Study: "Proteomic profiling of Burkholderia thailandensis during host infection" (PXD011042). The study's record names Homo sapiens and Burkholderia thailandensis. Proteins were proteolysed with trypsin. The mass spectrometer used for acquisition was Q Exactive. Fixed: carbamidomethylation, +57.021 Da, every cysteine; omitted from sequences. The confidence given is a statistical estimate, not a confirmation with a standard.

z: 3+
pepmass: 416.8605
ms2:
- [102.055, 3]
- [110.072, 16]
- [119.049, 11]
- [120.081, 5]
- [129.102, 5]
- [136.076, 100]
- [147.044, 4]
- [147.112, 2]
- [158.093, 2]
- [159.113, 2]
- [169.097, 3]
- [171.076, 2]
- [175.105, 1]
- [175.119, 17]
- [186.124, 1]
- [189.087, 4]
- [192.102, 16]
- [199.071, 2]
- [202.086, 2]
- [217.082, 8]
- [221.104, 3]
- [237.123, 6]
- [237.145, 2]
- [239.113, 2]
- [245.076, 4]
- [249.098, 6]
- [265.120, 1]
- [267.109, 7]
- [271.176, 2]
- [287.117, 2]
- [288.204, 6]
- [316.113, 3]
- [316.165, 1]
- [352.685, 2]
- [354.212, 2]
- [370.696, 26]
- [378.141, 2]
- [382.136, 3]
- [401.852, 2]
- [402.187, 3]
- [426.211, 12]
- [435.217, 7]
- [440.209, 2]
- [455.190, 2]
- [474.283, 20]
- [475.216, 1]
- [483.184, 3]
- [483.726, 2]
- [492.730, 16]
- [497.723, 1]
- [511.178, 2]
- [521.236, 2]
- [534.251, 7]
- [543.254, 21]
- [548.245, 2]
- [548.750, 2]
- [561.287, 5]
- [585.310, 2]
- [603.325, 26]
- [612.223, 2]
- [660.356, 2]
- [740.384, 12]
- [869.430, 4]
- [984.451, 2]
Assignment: YTDEHEWIR (prob. 99%)
Modified residues: none
Elemental formula: C56H77N15O18
Backbone bonds with an ion: 8 of 8
Protein: Glycine cleavage system H protein (gcvH, A0AAW9CZC8)
Location: 10-18
Organism: Burkholderia thailandensis
Matched peaks: immonium E = 102.055, immonium H = 110.072, immonium Y = 136.076, y1-NH3 = 158.093, y1 = 175.119, int. TD-CO = 189.087, int. TD-H2O = 199.071, int. TD = 217.082, a2 = 237.123, int. EH-CO = 239.113, int. DE = 245.076, int. EH-H2O = 249.098, b2 = 265.120, int. EH = 267.109, y2-NH3 = 271.176, y2 = 288.204, y5(2+) = 370.696, int. DEH = 382.136, y6-H2O(2+) = 426.211, y6(2+) = 435.217, y3 = 474.283, int. TDEH = 483.184, y7-H2O(2+) = 483.726, y7(2+) = 492.730, int. DEHE = 511.178, y8-H2O(2+) = 534.251, y8(2+) = 543.254, y4-H2O = 585.310, y4 = 603.325, y5 = 740.384, y6 = 869.430, y7 = 984.451